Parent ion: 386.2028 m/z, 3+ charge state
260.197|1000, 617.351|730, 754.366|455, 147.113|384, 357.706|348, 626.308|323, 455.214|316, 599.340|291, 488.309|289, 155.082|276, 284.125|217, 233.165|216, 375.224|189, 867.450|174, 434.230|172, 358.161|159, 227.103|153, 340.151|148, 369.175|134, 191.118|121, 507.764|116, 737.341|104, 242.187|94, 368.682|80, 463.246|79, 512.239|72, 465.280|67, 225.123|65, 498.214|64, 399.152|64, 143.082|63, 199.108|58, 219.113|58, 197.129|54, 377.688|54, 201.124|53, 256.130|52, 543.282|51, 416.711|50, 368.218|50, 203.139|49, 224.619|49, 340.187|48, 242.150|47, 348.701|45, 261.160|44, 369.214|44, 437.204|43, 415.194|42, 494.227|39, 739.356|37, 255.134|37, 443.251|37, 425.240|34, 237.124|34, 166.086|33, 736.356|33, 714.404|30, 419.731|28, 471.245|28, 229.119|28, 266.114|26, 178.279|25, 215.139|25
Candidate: AAFLQYC(cam)RK
Est. probability: 99%
Modifications: carbamidomethylation on C7 | Formula: C52H81N15O13S | Calculated mass: 1155.5859 Da | Mass error: +0.6 ppm | Share of listed intensity explained: 25%
Marked peaks:
754.366  y5
147.113  y1
626.308  y4
867.450  y6
434.230  y6^2
369.175  y5-17^2
507.764  y7^2
737.341  y5-17
463.246  y3
143.082  b2
377.688  y5^2
543.282  y8^2

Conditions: The study's record names Homo sapiens and Mus musculus. Proteolytic enzyme: trypsin. Fragment spectra were generated by HCD and measured on Orbitrap Fusion Lumos.